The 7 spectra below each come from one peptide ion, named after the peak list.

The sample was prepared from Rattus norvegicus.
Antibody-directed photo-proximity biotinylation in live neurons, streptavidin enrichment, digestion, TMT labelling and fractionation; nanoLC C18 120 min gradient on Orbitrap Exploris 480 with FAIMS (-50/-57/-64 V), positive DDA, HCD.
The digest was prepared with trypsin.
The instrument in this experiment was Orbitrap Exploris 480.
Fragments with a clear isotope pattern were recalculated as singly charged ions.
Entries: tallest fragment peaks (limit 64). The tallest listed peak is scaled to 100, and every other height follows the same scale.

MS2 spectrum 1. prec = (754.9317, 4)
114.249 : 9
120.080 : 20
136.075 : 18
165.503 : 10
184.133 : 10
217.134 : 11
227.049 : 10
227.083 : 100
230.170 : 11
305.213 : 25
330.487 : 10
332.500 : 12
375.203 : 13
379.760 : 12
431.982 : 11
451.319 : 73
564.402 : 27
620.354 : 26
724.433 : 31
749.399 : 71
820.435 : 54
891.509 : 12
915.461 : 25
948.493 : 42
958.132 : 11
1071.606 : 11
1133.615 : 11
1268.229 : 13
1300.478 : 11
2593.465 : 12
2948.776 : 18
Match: [TMTpro]-SDLEAQVESLK[TMTpro]EELLC[Carbamidomethyl]LK[TMTpro]
Probability correct: 0.85
Alternatives: [TMTpro]-SDLEAQVESLK[TMTpro]EELIC[Carbamidomethyl]LK[TMTpro] [0.05]
Backbone bonds with an ion: 7 of 17
Interpreted peaks under the best match:
451.319 y1
749.399 b4
820.435 b5
948.493 b6
724.433 y3
564.402 y2
620.354 b3
305.213 tag ion

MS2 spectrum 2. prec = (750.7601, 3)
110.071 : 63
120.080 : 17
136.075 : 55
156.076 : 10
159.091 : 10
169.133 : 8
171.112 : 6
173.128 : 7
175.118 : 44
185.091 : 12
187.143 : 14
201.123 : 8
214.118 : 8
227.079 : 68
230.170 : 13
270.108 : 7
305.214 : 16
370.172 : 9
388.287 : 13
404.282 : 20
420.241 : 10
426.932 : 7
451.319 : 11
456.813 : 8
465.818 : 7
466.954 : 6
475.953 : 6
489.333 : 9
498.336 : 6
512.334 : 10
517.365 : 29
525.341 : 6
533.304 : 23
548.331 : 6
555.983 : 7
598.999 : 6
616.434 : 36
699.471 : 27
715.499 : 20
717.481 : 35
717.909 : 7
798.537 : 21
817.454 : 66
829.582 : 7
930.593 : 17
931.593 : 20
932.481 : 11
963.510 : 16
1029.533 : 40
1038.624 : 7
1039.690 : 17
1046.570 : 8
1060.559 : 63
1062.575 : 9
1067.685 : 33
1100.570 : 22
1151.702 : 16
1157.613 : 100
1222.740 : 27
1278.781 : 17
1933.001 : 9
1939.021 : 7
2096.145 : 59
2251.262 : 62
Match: [TMTpro]-VLVTVNYPPTITDVTSAR
Probability correct: 0.99
Alternatives: n/a
Backbone bonds with an ion: 10 of 17 | Protein match: IgLON family member 5 (Iglon5, A0ABK0LA63) | Protein's organism: Rattus norvegicus
Interpreted peaks:
1157.613 y11
1060.559 y10
136.075 imm. Y
175.118 y1
616.434 b3
717.481 b4
517.365 b2
699.471 b4-H2O
533.304 y5
798.537 b5-H2O
404.282 b1
931.593 b6 13C
930.593 b6
963.510 y9
305.214 tag ion

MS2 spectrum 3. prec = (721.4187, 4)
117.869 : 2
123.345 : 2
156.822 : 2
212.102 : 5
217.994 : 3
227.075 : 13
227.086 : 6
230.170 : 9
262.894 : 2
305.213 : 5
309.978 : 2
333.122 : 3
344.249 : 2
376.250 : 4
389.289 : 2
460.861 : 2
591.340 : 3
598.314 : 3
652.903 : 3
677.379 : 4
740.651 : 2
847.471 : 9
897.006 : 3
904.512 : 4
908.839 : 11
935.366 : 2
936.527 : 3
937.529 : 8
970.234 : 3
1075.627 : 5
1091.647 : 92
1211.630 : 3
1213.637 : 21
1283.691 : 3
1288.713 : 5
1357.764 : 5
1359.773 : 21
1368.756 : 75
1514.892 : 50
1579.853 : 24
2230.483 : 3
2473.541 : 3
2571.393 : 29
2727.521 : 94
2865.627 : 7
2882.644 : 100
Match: [TMTpro]-AASGTK[TMTpro]EDPNLVPSVSNK[TMTpro]R
Probability correct: 0.90
Alternatives: n/a
Backbone bonds with an ion: 5 of 18 | Protein match: Cytochrome c oxidase subunit 5B, mitochondrial (Cox5b, P12075) | Protein's organism: Rattus norvegicus
Interpreted peaks:
2882.644 p
1091.647 y7
1368.756 b8
1514.892 y11
1579.853 b10
305.213 tag ion
677.379 int(K[TMTpro]ED)
376.250 b1
936.527 b13-NH3++
591.340 b4

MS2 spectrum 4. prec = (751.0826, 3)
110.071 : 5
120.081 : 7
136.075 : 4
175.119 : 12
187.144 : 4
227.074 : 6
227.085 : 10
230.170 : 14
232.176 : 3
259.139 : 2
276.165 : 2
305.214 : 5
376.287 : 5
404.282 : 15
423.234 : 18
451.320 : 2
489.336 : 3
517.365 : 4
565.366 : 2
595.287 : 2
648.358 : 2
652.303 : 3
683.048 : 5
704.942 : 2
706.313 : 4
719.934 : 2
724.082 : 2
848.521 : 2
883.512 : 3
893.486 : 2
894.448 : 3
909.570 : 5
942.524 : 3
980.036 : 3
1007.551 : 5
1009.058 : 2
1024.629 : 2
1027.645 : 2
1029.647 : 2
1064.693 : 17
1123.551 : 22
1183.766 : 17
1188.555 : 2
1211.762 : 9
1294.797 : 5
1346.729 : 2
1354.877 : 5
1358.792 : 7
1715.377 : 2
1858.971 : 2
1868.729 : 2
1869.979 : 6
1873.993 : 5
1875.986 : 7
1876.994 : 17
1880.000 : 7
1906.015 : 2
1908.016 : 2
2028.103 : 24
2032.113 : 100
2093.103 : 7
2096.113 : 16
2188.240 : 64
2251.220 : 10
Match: [TMTpro]-VIK[TMTpro]DFM[Oxidation]IQGGDFTR
Probability correct: 0.99
Alternatives: n/a
Backbone bonds with an ion: 10 of 13 | Protein match: Peptidyl-prolyl cis-trans isomerase B (Ppib, P24368) | Protein's organism: Rattus norvegicus
Interpreted peaks:
1123.551 y10-CH4SO
423.234 y3
1064.693 b4
1183.766 a5
404.282 b1
175.119 y1
1211.762 b5
1358.792 b6
120.081 imm. F
1294.797 b6-CH4SO
376.287 a1
305.214 tag ion
517.365 b2
980.036 b12-NH3++
652.303 y6
276.165 y2
259.139 y2-NH3
595.287 y5

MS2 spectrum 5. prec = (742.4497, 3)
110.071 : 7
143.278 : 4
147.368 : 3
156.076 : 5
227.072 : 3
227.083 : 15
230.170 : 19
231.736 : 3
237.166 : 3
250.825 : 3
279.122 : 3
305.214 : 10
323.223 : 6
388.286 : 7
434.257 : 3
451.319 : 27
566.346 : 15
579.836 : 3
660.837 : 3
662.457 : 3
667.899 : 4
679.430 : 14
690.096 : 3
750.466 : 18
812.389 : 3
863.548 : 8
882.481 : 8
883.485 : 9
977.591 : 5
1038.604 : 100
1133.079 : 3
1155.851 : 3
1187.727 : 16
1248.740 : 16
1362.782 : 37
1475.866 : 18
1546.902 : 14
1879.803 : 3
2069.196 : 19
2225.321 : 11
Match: [TMTpro]-EK[TMTpro]GDPLNIAIDK[TMTpro]
Probability correct: 0.99
Alternatives: n/a
Backbone bonds with an ion: 8 of 11 | Protein match: Catenin alpha-2 (Ctnna2, A0ABK0LFY4) | Protein's organism: Rattus norvegicus
Interpreted peaks:
1038.604 b4
1362.782 b7
451.319 y1
750.466 y4
1475.866 b8
1187.727 y8
1248.740 b6
566.346 y2
679.430 y3
1546.902 b9
2225.321 p
305.214 tag ion
863.548 y5
977.591 y6
434.257 b1

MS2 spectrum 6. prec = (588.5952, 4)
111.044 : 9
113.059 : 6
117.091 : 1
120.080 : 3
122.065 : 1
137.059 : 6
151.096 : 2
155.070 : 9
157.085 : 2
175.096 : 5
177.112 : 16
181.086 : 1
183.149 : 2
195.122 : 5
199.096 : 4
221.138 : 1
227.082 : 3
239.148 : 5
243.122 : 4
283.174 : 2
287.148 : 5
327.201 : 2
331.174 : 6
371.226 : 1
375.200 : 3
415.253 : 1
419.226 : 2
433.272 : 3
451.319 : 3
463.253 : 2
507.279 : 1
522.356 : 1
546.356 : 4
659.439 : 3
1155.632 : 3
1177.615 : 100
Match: [TMTpro]-QLLQANPILESFGNAK[TMTpro]
Probability correct: 0.90
Alternatives: n/a
Backbone bonds with an ion: 5 of 15 | Protein match: Myosin-10 (Myh10, Q9JLT0) | Protein's organism: Rattus norvegicus
Interpreted peaks:
546.356 b2
659.439 b3
451.319 y1
433.272 b1
120.080 imm. F
522.356 y2

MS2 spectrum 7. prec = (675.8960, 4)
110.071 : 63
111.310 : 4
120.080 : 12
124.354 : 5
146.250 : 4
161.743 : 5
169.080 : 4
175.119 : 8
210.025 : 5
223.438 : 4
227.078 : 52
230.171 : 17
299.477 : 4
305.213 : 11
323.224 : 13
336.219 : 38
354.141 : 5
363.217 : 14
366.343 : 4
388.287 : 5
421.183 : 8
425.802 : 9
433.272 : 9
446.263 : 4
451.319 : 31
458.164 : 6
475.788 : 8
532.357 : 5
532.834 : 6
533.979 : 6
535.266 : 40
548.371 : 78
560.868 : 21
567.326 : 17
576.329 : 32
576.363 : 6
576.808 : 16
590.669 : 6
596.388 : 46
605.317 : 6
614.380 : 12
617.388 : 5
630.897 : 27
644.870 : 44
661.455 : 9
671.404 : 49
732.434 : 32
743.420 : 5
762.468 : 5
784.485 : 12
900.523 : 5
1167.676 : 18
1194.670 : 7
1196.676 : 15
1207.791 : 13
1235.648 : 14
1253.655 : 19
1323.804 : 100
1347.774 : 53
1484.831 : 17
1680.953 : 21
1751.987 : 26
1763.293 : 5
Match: [TMTpro]-DDPSK[TMTpro]PVHLTAFLGYK[TMTpro]
Probability correct: 0.99
Alternatives: n/a
Backbone bonds with an ion: 9 of 15 | Protein match: Large ribosomal subunit protein uL3 (Rpl3, P21531) | Protein's organism: Rattus norvegicus
Interpreted peaks:
110.071 imm. H
1347.774 b7
671.404 y3
535.266 b2
576.329 b5++
451.319 y1
1751.987 b11-H2O
1680.953 b10-H2O
1484.831 b8
567.326 b5-H2O++
784.485 y4
120.080 imm. F
614.380 y2
305.213 tag ion
590.669 b11+++
617.388 int(PSK[TMTpro])